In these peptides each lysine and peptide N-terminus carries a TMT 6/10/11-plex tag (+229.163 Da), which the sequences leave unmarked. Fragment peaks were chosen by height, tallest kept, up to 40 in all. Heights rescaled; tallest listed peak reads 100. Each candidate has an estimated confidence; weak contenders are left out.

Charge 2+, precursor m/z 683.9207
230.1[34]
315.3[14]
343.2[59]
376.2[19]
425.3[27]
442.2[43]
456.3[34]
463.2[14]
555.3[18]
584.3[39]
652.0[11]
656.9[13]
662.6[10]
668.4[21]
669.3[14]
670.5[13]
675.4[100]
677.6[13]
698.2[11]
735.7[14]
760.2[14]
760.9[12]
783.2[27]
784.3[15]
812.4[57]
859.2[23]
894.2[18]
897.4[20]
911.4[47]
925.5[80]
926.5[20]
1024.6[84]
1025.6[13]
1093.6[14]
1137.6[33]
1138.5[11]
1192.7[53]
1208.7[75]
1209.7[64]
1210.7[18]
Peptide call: LLQNNLPAVR (prob. 0.99)
Modified residues: only the fixed ones; Calculated mass: 1365.8295 Da; Error: -2.0 ppm; Share of listed intensity explained: 51%; Specificity: one end was not made by the enzyme
Marked peaks:
230.1[34] = unknown
315.3[14] = a1
343.2[59] = b1
376.2[19] = unknown
425.3[27] = y4-NH3
442.2[43] = y4
456.3[34] = b2
463.2[14] = unknown
555.3[18] = y5
584.3[39] = b3
652.0[11] = unknown
656.9[13] = unknown
662.6[10] = unknown
668.4[21] = unknown
669.3[14] = y6
670.5[13] = unknown
675.4[100] = unknown
677.6[13] = unknown
698.2[11] = unknown
735.7[14] = unknown
760.2[14] = unknown
760.9[12] = unknown
783.2[27] = unknown
784.3[15] = unknown
812.4[57] = b5
859.2[23] = unknown
894.2[18] = unknown
897.4[20] = unknown
911.4[47] = y8
925.5[80] = b6
926.5[20] = b6 iso1
1024.6[84] = y9
1025.6[13] = y9 iso1
1093.6[14] = b8
1137.6[33] = unknown
1138.5[11] = unknown
1192.7[53] = b9
1208.7[75] = unknown
1209.7[64] = unknown
1210.7[18] = unknown

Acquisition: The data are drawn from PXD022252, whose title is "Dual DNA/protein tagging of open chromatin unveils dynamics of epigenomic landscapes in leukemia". The sample was sourced from Homo sapiens. Sample details: material: nuclear lysate; extract: streptavidin enrichment of biotin-tagged chromatin proteins. Digestion of the proteins employed trypsin. Acquisition: CID on LTQ Orbitrap. Low-resolution MS/MS; allow 0.5 m/z on fragment masses.